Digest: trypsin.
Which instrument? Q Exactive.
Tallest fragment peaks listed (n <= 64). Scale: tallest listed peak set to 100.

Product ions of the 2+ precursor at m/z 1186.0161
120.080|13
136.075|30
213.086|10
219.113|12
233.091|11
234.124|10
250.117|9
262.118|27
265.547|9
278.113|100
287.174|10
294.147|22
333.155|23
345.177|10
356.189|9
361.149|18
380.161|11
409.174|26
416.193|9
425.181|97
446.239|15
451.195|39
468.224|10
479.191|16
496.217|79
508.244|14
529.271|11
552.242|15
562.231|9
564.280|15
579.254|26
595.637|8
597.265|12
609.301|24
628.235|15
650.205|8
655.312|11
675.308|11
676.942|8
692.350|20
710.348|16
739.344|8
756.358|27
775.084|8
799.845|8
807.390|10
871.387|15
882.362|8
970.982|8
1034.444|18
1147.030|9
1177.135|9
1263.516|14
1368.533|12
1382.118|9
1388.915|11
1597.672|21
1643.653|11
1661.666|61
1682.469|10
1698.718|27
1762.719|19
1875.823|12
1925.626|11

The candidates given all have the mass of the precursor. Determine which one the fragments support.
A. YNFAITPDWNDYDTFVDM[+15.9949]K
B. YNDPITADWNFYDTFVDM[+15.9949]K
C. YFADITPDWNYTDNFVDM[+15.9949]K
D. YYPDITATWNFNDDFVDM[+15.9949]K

A, YNFAITPDWNDYDTFVDM[+15.9949]K. Tally of matched b and y ions: 15 for A, 8 for B, 4 for C and 4 for D.

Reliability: very strong, 99%
Peak identities: y(2) +M[+15.9949]K 294.147 | y(3) +D 409.174 | y(4) +V 508.244 | y(5) +F 655.312 | y(6) +T 756.358 | y(7) +D 871.387 | y(8) +Y 1034.444 | y(10) +ND 1263.516 | y(13) +PDW 1661.666 | y(14) +T 1762.719 | b(2) +YN 278.113 | b(3) +F 425.181 | b(4) +A 496.217 | b(5) +I 609.301 | b(6) +T 710.348 | y(3)-CH4SO 345.177 | y(7)-CH4SO 807.390 | y(13)-CH4SO 1597.672 | y(13)-H2O 1643.653 | y(14)-CH4SO 1698.718 | b(4)-NH3 479.191 | a(2) 250.117 | a(4) 468.224 | PD internal 213.086 | FA internal 219.113 | NF-CO internal 234.124 | NF internal 262.118 | NFA internal 333.155 | NFAI internal 446.239 | PDWND internal 628.235 | immonium F 120.080 | immonium Y 136.075